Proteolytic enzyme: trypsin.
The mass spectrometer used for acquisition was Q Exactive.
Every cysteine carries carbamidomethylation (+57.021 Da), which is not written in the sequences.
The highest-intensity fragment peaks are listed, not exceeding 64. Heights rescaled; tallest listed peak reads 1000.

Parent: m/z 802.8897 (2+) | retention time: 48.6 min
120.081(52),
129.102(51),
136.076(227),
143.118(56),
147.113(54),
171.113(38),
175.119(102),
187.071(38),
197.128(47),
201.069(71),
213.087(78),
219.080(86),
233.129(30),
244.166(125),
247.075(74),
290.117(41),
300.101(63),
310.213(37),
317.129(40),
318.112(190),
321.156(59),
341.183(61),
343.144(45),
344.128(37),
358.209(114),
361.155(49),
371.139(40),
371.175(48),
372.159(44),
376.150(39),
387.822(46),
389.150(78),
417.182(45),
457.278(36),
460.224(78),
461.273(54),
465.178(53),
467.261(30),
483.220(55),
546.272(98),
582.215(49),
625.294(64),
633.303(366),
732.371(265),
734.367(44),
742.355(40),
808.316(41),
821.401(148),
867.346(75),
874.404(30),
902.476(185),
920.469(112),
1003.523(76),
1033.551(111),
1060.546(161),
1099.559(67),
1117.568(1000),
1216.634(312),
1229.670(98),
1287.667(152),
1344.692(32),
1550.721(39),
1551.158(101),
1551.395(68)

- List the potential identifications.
  AN(+0.98)MAVGGTGIVSGMNPK (0.98)

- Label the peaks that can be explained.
  147.113 y(1), 244.166 y(2), 358.209 y(3), 546.272 y(5), 633.303 y(6), 732.371 y(7), 902.476 y(9), 1003.523 y(10), 1060.546 y(11), 1117.568 y(12), 1216.634 y(13), 1287.667 y(14), 187.071 b(2), 318.112 b(3), 389.150 b(4), 129.102 y(1)-H2O, 341.183 y(3)-NH3, 1099.559 y(12)-H2O, 300.101 b(3)-H2O, 371.139 b(4)-H2O, 290.117 a(3), 361.155 a(4), 143.118 internal-AV-CO, 171.113 internal-AV, 219.080 internal-N(+0.98)M-CO, 247.075 internal-N(+0.98)M, 343.144 internal-MNP, 417.182 internal-N(+0.98)MAV